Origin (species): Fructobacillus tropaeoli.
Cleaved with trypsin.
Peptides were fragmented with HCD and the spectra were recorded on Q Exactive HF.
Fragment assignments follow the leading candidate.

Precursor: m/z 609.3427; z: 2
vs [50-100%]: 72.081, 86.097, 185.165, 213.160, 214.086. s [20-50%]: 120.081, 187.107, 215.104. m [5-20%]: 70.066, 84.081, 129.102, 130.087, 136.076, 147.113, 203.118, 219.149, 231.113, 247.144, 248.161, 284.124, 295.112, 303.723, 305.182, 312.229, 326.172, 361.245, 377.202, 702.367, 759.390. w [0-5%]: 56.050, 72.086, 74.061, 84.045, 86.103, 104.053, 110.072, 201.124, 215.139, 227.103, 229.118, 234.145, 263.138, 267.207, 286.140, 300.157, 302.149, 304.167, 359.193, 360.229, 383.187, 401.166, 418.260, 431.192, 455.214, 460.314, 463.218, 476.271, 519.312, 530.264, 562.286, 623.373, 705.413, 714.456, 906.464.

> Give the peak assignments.
70.066 (immonium P), 72.081 (immonium V), 74.061 (immonium T), 84.045 (immonium E-H2O), 84.081 (immonium K-NH3), 86.097 (immonium L/I), 120.081 (immonium F), 129.102 (y1-H2O), 130.087 (y1-NH3), 147.113 (y1), 185.165 (a2), 201.124 (internal-EV-CO), 213.160 (b2), 219.149 (internal-VF-CO), 227.103 (internal-PE), 229.118 (internal-EV), 247.144 (internal-VF), 248.161 (y2), 284.124 (internal-GPE), 302.149 (internal-FGP), 304.167 (internal-VFG), 312.229 (b3), 326.172 (internal-PEV), 359.193 (y3-H2O), 360.229 (internal-LVF), 377.202 (y3), 431.192 (internal-FGPE), 455.214 (internal-PEVE), 476.271 (y4), 702.367 (y6), 759.390 (y7), 906.464 (y8)

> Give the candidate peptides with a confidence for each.
VLVFGPEVETK
Reliability: 0.99
Likely interfering peptide: DVADLSVTIASK, 2+, precursor 609.83. Ions: 215.104 (b2), 234.145 (y2), 286.140 (b3), 305.182 (y3), 401.166 (b4), 519.312 (y5), 705.413 (y7)